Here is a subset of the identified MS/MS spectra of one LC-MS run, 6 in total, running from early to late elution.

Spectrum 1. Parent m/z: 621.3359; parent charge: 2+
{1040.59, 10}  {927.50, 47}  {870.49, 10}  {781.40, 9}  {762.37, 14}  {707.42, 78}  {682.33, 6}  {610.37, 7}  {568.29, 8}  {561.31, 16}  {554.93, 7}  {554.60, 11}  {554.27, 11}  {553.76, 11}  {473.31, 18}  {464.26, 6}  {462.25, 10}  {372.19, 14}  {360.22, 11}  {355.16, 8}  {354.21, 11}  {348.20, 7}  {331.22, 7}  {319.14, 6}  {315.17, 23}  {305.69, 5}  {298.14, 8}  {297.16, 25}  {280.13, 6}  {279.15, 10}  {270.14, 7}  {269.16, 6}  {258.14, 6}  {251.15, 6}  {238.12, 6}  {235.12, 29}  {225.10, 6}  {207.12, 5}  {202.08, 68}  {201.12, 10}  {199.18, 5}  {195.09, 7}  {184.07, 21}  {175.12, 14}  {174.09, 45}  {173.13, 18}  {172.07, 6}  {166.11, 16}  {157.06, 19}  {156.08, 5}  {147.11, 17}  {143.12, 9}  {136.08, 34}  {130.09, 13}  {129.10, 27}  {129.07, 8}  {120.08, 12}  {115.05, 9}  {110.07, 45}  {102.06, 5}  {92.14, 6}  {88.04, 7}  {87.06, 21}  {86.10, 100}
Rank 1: NSIGYPHLNVK, probability 99%
Interpreted peaks: 147.11 -> y1; 360.22 -> y3; 473.31 -> y4; 610.37 -> y5; 305.69 -> y5^2; 707.42 -> y6; 354.21 -> y6^2; 870.49 -> y7; 927.50 -> y8; 464.26 -> y8^2; 1040.59 -> y9; 202.08 -> b2; 315.17 -> b3; 372.19 -> b4; 129.10 -> y1-H2O; 130.09 -> y1-NH3; 184.07 -> b2-H2O; 297.16 -> b3-H2O; 298.14 -> b3-NH3; 355.16 -> b4-NH3; 87.06 -> a1; 174.09 -> a2; 173.13 -> int(SI-CO); 201.12 -> int(SI); 207.12 -> int(PH-CO); 235.12 -> int(PH); 251.15 -> int(HL); 258.14 -> int(SIG); 348.20 -> int(PHL); 462.25 -> int(PHLN); 561.31 -> int(PHLNV); 86.10 -> imm. L/I; 110.07 -> imm. H; 136.08 -> imm. Y

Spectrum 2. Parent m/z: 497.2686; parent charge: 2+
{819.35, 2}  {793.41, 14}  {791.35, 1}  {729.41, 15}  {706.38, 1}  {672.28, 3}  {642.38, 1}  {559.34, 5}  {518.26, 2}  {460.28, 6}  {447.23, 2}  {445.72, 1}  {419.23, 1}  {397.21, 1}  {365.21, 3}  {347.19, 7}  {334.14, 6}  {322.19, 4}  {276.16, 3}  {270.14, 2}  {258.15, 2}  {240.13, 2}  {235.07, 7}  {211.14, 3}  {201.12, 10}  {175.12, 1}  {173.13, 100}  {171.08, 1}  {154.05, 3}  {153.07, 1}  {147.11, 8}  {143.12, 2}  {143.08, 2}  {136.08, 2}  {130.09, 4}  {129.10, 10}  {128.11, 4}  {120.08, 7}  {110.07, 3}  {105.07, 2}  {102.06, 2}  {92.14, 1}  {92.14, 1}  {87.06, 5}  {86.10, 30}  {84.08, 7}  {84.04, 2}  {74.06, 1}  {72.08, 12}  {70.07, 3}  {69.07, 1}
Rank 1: SISM[Oxidation]VLAEK, probability 99%
Interpreted peaks: 147.11 -> y1; 276.16 -> y2; 347.19 -> y3; 460.28 -> y4; 559.34 -> y5; 706.38 -> y6; 793.41 -> y7; 397.21 -> y7^2; 201.12 -> b2; 129.10 -> y1-H2O; 130.09 -> y1-NH3; 258.15 -> y2-H2O; 642.38 -> y6-CH4SO; 729.41 -> y7-CH4SO; 365.21 -> y7-CH4SO^2; 270.14 -> b3-H2O; 173.13 -> a2; 235.07 -> int(SM[Oxidation]); 334.14 -> int(SM[Oxidation]V); 447.23 -> int(ISM[Oxidation]V); 72.08 -> imm. V; 84.04 -> imm. E-H2O; 84.08 -> imm. K-NH3; 86.10 -> imm. L/I; 102.06 -> imm. E

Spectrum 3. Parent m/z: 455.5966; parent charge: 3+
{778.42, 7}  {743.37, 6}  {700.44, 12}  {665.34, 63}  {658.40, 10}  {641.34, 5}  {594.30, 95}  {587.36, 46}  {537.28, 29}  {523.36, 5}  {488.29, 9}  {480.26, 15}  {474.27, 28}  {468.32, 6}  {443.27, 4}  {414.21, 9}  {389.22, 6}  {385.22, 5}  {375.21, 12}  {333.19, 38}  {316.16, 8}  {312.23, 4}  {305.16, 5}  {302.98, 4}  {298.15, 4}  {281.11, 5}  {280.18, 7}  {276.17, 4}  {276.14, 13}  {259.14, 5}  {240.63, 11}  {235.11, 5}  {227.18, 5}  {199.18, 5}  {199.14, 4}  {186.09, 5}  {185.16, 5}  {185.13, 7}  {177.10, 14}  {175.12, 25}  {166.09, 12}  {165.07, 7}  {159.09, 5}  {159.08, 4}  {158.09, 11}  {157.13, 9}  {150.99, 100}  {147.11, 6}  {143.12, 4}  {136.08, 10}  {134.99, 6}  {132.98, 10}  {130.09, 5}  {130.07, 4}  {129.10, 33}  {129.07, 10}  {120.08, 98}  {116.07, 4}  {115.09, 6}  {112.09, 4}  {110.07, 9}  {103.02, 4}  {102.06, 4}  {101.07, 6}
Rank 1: M[Oxidation]KVVILAGGFGTR, probability 99%
Interpreted peaks: 175.12 -> y1; 276.17 -> y2; 333.19 -> y3; 480.26 -> y4; 240.63 -> y4^2; 537.28 -> y5; 594.30 -> y6; 665.34 -> y7; 778.42 -> y8; 276.14 -> b2; 375.21 -> b3; 474.27 -> b4; 587.36 -> b5; 700.44 -> b6; 443.27 -> b9^2; 158.09 -> y1-NH3; 259.14 -> y2-NH3; 316.16 -> y3-NH3; 523.36 -> b5-CH4SO; 101.07 -> int(AG-CO); 129.07 -> int(AG); 157.13 -> int(LA-CO); 159.08 -> int(GT); 185.13 -> int(LA); 186.09 -> int(AGG); 199.14 -> int(VV); 199.18 -> int(IL-CO); 227.18 -> int(IL); 312.23 -> int(VVI); 112.09 -> imm. R-NH3; 120.08 -> imm. F

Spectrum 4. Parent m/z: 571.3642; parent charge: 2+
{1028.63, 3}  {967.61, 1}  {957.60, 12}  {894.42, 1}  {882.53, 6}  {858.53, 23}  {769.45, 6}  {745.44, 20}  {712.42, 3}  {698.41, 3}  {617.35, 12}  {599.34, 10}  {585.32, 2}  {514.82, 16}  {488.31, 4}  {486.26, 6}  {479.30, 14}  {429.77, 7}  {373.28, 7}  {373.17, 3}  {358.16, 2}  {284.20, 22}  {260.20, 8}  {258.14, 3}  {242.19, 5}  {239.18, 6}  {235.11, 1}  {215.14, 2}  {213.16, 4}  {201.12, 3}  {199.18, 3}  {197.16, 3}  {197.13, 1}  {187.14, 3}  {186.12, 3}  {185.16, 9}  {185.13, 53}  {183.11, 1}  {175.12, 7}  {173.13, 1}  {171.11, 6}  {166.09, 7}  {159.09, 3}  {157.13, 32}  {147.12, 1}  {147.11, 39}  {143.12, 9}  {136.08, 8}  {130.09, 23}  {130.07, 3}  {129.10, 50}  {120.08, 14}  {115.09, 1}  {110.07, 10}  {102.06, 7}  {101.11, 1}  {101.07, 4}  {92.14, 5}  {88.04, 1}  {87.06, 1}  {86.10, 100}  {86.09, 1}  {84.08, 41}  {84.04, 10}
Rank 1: LAVLKEDLLK, probability 99%
Interpreted peaks: 147.11 -> y1; 260.20 -> y2; 373.28 -> y3; 488.31 -> y4; 617.35 -> y5; 745.44 -> y6; 858.53 -> y7; 429.77 -> y7^2; 957.60 -> y8; 479.30 -> y8^2; 1028.63 -> y9; 514.82 -> y9^2; 185.13 -> b2; 284.20 -> b3; 769.45 -> b7; 882.53 -> b8; 129.10 -> y1-H2O; 130.09 -> y1-NH3; 242.19 -> y2-H2O; 599.34 -> y5-H2O; 157.13 -> a2; 143.12 -> int(AV-CO); 171.11 -> int(AV); 185.16 -> int(VL-CO); 213.16 -> int(VL); 258.14 -> int(KE); 358.16 -> int(EDL); 373.17 -> int(KED); 486.26 -> int(LKED); 84.04 -> imm. E-H2O; 84.08 -> imm. K-NH3; 86.10 -> imm. L/I; 88.04 -> imm. D; 101.11 -> imm. K; 102.06 -> imm. E

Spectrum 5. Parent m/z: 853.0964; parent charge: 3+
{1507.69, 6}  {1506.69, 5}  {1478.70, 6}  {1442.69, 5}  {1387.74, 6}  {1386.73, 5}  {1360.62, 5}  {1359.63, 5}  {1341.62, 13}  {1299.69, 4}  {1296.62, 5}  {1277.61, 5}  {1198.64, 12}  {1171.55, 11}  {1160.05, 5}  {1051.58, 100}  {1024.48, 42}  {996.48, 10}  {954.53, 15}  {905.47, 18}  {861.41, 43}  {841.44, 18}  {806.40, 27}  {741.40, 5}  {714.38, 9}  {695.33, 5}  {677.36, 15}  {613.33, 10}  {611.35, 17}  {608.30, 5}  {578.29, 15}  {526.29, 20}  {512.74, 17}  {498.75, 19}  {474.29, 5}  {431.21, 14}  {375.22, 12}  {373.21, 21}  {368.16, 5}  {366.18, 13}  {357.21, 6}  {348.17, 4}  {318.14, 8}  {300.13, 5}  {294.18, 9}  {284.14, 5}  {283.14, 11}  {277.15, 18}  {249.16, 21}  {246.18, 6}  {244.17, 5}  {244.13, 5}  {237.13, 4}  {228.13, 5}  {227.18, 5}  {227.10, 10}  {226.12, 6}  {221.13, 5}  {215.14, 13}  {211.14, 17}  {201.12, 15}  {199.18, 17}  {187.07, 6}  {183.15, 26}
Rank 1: ILRDDTM[Oxidation]YFSTFPLTEHVEVK, probability 99%
Interpreted peaks: 246.18 -> y2; 375.22 -> y3; 474.29 -> y4; 611.35 -> y5; 841.44 -> y7; 954.53 -> y8; 1051.58 -> y9; 526.29 -> y9^2; 1198.64 -> y10; 1299.69 -> y11; 1386.73 -> y12; 227.18 -> b2; 613.33 -> b5; 714.38 -> b6; 861.41 -> b7; 431.21 -> b7^2; 1024.48 -> b8; 512.74 -> b8^2; 1171.55 -> b9; 1359.63 -> b11; 1506.69 -> b12; 357.21 -> y3-H2O; 1341.62 -> b11-H2O; 1442.69 -> b12-CH4SO; 199.18 -> a2; 996.48 -> a8; 1478.70 -> a12; 183.15 -> int(PL-CO); 211.14 -> int(PL); 215.14 -> int(LT); 237.13 -> int(HV); 348.17 -> int(EHV-H2O); 366.18 -> int(EHV); 368.16 -> int(TEH); 578.29 -> int(PLTEH); 677.36 -> int(PLTEHV); 1360.62 -> b11 M+1; 1387.74 -> y12 M+1; 1507.69 -> b12 M+1

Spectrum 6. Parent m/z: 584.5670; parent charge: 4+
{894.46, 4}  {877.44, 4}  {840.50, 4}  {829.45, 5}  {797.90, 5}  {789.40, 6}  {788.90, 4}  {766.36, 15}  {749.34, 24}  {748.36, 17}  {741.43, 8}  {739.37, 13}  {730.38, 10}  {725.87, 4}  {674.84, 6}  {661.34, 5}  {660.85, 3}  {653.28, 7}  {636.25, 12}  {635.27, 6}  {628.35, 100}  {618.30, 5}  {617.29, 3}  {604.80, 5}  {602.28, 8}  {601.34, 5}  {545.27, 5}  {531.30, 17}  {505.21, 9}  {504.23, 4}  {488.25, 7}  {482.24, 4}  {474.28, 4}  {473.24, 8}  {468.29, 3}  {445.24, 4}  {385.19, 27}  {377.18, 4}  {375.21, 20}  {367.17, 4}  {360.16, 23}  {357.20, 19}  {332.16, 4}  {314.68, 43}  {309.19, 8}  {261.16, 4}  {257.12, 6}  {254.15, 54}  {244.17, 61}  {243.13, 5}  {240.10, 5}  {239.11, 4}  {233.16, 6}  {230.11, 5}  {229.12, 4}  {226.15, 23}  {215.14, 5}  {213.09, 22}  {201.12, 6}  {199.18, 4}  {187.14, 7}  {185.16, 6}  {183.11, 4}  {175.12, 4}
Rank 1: QQQHMIKPDFIEVLPGVMPK, probability 99%
Interpreted peaks: 244.17 -> y2; 375.21 -> y3; 474.28 -> y4; 531.30 -> y5; 628.35 -> y6; 314.68 -> y6^2; 741.43 -> y7; 840.50 -> y8; 257.12 -> b2; 653.28 -> b5; 766.36 -> b6; 894.46 -> b7; 797.90 -> b13^2; 730.38 -> b19^3; 226.15 -> y2-H2O; 357.20 -> y3-H2O; 239.11 -> b2-H2O; 240.10 -> b2-NH3; 367.17 -> b3-H2O; 504.23 -> b4-H2O; 505.21 -> b4-NH3; 635.27 -> b5-H2O; 636.25 -> b5-NH3; 749.34 -> b6-NH3; 877.44 -> b7-NH3; 545.27 -> b9-NH3^2; 618.30 -> b10-H2O^2; 674.84 -> b11-H2O^2; 739.37 -> b12-H2O^2; 788.90 -> b13-H2O^2; 789.40 -> b13-NH3^2; 201.12 -> int(EV-CO); 213.09 -> int(PD); 215.14 -> int(IE-CO); 229.12 -> int(EV); 233.16 -> int(FI-CO); 243.13 -> int(IE); 254.15 -> int(PGV); 261.16 -> int(FI); 360.16 -> int(PDF); 385.19 -> int(PGVM); 473.24 -> int(PDFI); 482.24 -> int(PGVMP); 488.25 -> int(KPDF); 602.28 -> int(PDFIE)

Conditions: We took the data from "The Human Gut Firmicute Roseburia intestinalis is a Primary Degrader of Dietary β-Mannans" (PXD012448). Sampled organism(s): Roseburia intestinalis L1-82. The sample: strain: L1-82; genome: PRJNA30005; medium: YCFA with 0.5% acetylated galactoglucomannan; time: mid-exponential phase. enzyme=trypsin. Peptides were fragmented with HCD and the spectra were recorded on Q Exactive.